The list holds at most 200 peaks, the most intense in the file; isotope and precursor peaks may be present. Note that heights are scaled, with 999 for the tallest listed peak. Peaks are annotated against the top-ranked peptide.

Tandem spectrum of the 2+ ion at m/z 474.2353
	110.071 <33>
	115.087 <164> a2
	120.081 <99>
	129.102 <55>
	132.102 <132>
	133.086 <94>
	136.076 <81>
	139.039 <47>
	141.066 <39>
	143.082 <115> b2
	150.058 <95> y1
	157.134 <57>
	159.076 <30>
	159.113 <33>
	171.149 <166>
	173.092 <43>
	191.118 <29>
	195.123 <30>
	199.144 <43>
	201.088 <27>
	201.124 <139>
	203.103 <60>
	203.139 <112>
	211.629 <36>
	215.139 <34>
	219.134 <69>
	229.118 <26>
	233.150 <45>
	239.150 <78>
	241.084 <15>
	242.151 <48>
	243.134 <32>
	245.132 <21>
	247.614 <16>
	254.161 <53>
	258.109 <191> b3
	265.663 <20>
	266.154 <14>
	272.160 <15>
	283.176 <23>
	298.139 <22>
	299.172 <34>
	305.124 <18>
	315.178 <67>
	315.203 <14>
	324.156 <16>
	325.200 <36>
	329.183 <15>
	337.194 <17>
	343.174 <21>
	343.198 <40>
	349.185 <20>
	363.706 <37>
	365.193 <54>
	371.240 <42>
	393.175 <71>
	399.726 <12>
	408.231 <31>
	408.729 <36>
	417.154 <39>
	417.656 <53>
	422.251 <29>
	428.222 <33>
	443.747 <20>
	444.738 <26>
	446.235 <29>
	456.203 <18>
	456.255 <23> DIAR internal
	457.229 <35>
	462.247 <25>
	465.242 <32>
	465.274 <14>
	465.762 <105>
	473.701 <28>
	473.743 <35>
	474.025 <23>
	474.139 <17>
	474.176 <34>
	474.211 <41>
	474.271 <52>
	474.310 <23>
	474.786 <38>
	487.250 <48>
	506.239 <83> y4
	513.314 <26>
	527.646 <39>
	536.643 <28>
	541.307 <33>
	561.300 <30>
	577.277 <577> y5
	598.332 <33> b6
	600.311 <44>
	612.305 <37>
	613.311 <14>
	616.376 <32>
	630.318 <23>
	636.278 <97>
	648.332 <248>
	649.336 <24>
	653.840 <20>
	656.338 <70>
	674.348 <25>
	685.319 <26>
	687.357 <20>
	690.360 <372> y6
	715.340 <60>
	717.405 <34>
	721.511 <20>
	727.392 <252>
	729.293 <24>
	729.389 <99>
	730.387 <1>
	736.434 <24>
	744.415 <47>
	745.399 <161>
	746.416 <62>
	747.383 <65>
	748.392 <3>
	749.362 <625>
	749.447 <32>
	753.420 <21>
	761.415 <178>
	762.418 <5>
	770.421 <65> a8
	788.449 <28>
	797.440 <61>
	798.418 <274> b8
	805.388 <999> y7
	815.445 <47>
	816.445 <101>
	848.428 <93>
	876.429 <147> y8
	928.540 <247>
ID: AADIARAEM (near certain)
Error: +1.9 ppm
Intensity explained: 33%
Cleavages seen: 7 of 8
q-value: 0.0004
From protein: Laminin subunit beta-1 (LAMB1, P07942)
Residues: 1565-1573
Organism: Homo sapiens
Measured neutral mass: 946.456 Da

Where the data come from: The sample derives from Homo sapiens. The sample: material: primary tumor tissue (colon); clinical group: colorectal adenocarcinoma; extract: HLA class I peptides (W6/32 immunoprecipitation). The spectra come from peptides that were not subjected to protease digestion. Spectra from Orbitrap Ascend.